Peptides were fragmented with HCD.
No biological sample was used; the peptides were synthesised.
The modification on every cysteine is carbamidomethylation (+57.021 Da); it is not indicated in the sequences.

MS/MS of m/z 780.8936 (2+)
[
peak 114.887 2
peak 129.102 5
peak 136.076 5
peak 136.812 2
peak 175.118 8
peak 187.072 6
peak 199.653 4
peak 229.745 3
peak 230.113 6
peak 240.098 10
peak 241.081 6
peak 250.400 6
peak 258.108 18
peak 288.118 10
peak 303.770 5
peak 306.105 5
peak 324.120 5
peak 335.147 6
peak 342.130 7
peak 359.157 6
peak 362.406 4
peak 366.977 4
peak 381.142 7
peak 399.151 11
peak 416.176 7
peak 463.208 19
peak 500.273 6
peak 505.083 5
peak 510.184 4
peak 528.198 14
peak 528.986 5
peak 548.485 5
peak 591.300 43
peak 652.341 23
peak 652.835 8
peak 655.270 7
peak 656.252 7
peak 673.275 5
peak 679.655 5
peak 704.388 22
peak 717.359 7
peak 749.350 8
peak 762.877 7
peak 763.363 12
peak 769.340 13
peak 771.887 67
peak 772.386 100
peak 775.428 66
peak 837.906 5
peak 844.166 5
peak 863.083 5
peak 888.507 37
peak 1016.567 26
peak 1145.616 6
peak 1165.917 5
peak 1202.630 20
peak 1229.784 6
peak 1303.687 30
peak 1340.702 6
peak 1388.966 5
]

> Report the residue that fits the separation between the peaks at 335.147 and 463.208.
A difference of 128.061 is observed; it matches glutamine (Q), residue mass 128.059.

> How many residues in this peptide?
It has 13 residues.

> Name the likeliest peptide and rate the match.
QETGEQIAIKQCR
ID confidence: high, 99%

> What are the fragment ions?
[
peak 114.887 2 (?)
peak 129.102 5 (?)
peak 136.076 5 (?)
peak 136.812 2 (?)
peak 175.118 8 (y1)
peak 187.072 6 (internal GE)
peak 199.653 4 (?)
peak 229.745 3 (?)
peak 230.113 6 (a2)
peak 240.098 10 (b2-H2O)
peak 241.081 6 (b2-NH3)
peak 250.400 6 (?)
peak 258.108 18 (b2)
peak 288.118 10 (internal ETG)
peak 303.770 5 (?)
peak 306.105 5 (?)
peak 324.120 5 (?)
peak 335.147 6 (y2)
peak 342.130 7 (b3-NH3)
peak 359.157 6 (b3)
peak 362.406 4 (?)
peak 366.977 4 (?)
peak 381.142 7 (?)
peak 399.151 11 (b4-NH3)
peak 416.176 7 (b4)
peak 463.208 19 (y3)
peak 500.273 6 (y8-NH3(2+))
peak 505.083 5 (?)
peak 510.184 4 (?)
peak 528.198 14 (b5-NH3)
peak 528.986 5 (?)
peak 548.485 5 (?)
peak 591.300 43 (y4)
peak 652.341 23 (y11(2+))
peak 652.835 8 (?)
peak 655.270 7 (b6-H2O)
peak 656.252 7 (b6-NH3)
peak 673.275 5 (b6)
peak 679.655 5 (?)
peak 704.388 22 (y5)
peak 717.359 7 (?)
peak 749.350 8 (?)
peak 762.877 7 (?)
peak 763.363 12 (?)
peak 769.340 13 (b7-NH3)
peak 771.887 67 (prec-H2O(2+))
peak 772.386 100 (prec-NH3(2+))
peak 775.428 66 (y6)
peak 837.906 5 (?)
peak 844.166 5 (?)
peak 863.083 5 (?)
peak 888.507 37 (y7)
peak 1016.567 26 (y8)
peak 1145.616 6 (y9)
peak 1165.917 5 (?)
peak 1202.630 20 (y10)
peak 1229.784 6 (?)
peak 1303.687 30 (y11)
peak 1340.702 6 (?)
peak 1388.966 5 (?)
]

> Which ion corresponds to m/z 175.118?
The identity of the m/z 175.118 peak is y1: the last residue (R), charge 1+.

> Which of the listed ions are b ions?
b2, b3, b4 and b6.

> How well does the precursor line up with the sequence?
Referenced to the computed m/z of 780.8936, the error is 0.0 ppm.